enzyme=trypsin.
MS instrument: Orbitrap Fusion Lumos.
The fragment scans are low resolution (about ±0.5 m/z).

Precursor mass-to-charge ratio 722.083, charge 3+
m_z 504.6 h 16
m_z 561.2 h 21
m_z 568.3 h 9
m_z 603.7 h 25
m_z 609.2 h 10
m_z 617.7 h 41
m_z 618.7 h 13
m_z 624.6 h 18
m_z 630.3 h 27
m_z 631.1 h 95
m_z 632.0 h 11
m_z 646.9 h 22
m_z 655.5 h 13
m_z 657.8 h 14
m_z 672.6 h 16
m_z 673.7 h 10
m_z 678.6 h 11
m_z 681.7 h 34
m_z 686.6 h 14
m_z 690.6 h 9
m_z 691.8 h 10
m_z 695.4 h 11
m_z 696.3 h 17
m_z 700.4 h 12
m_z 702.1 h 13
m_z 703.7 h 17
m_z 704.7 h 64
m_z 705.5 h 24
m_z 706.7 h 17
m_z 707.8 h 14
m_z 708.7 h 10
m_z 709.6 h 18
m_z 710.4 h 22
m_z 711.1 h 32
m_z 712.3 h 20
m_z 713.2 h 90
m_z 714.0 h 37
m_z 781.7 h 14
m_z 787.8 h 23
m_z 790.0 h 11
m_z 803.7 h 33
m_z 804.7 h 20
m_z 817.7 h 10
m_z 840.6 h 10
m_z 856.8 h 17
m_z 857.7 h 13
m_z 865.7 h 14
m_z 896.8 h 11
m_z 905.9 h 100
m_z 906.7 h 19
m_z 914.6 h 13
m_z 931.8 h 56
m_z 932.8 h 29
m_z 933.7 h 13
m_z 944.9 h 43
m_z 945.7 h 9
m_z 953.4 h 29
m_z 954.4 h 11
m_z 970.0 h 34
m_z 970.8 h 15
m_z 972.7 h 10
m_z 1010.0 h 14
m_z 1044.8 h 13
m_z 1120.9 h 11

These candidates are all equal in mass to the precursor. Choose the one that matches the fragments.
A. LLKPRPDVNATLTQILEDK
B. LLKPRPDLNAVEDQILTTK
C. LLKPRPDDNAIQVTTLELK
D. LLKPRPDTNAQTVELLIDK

The peptide is LLKPRPDDNAIQVTTLELK (C). Matching b and y ions: 10 for A, 10 for B, 16 for C and 7 for D.

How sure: confident, 99%
Annotation: b_10++ at 561.2; y_5 at 603.7; b_11++ at 617.7; b_12++ at 681.7; y_6 at 704.7; b_14++ at 781.7; y_7 at 803.7; y_7 13C at 804.7; y_16++ at 905.9; y_8 at 931.8; y_8 13C at 932.8; b_17++ at 953.4; y_17++ at 970.0; b_18++ at 1010.0; y_9 at 1044.8; b_10 at 1120.9